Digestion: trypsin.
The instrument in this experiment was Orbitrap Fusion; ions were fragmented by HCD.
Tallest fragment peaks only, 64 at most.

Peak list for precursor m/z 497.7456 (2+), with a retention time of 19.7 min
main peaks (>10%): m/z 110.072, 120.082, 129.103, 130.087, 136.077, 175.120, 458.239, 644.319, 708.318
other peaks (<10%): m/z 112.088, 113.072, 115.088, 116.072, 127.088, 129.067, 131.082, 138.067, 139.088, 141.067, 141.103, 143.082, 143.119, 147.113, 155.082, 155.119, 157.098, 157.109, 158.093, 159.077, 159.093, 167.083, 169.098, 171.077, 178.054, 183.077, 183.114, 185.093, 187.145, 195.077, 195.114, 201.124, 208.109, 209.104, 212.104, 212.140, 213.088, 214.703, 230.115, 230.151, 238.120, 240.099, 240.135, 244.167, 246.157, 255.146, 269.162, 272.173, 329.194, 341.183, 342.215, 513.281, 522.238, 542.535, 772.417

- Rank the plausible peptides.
  GTKWEM(+15.99)AR
Est. probability: 0.99

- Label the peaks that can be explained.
  immonium R-17	112.09
a_2	131.08
b_2-18	141.07
y_1-18	157.11
y_1-17	158.09
b_2	159.08
immonium W	159.09
y_1	175.12
y_2	246.16
b_3-18	269.16
y_3-64	329.19
y_4-64	458.24
y_4	522.24
y_5-64	644.32
y_5	708.32
y_6-64	772.42

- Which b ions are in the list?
  b2.

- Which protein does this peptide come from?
  Neurofilament medium polypeptide (NEFM, P07197), residues 372 to 379.